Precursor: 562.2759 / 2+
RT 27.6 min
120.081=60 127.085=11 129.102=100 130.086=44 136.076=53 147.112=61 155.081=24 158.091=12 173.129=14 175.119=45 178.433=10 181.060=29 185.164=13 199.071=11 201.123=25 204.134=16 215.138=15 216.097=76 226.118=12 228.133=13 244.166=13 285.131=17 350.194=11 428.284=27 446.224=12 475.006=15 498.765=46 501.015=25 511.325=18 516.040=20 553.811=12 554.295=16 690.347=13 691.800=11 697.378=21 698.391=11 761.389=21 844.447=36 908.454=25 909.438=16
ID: SQFADM[Oxidation]PALK (0.99)
Formula: C49H78N12O16S
Monoisotopic mass: 1122.5379 Da
Precursor mass error: -0.6 ppm
Explained intensity: 44%
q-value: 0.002
Measured neutral mass: 1122.537 Da
Marked peaks: 120.081 -> imm(F); 129.102 -> y1-H2O; 130.086 -> y1-NH3; 147.112 -> y1; 199.071 -> b2-NH3; 216.097 -> b2; 428.284 -> y4; 511.325 -> y5-CH4SO; 690.347 -> y6; 761.389 -> y7; 908.454 -> y8

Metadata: Biological source: Arabidopsis thaliana. Digestion was done with trypsin. Recorded with HCD fragmentation (instrument: Orbitrap Exploris 480).